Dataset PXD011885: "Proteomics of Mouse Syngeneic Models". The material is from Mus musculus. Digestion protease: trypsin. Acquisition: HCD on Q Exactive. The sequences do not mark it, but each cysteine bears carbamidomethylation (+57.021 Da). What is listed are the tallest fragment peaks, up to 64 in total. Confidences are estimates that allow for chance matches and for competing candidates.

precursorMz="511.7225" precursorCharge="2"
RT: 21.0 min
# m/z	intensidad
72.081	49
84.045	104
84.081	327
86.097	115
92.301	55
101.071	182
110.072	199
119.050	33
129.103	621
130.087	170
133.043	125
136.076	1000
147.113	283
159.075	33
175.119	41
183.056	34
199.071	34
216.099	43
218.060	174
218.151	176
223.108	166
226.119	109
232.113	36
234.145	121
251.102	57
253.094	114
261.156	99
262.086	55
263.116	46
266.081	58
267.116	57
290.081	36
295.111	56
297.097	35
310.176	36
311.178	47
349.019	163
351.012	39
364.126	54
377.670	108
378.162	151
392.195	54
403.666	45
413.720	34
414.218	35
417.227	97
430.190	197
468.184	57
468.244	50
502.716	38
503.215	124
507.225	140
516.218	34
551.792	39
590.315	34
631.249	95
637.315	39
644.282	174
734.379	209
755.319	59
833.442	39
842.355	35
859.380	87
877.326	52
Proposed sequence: YSQHDMNK (prob. 0.99)
Formula: C42H63N13O15S
Monoisotopic mass: 1021.4287 Da
Error: +1.7 ppm
Intensity explained: 65%
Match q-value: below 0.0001
Observed mass: 1021.430 Da
Interpreted peaks: {"y1": 147.113, "y2": 261.156, "y3": 392.195, "y4": 507.225, "y5": 644.282, "y7": 859.380, "y7++": 430.190, "b2": 251.102, "b4": 516.218, "b5": 631.249, "y1-H2O": 129.103, "y1-NH3": 130.087, "y6-NH3": 755.319, "y6-H2O++": 377.670, "y6-NH3++": 378.162, "y7-NH3": 842.355, "a2": 223.108, "prec-H2O++": 502.716, "prec-NH3++": 503.215, "int. SQ": 216.099, "int. HD": 253.094, "int. SQHD": 468.184, "imm(Q-NH3)": 84.045, "imm(K-NH3)": 84.081, "imm(Q)": 101.071, "imm(H)": 110.072, "imm(Y)": 136.076}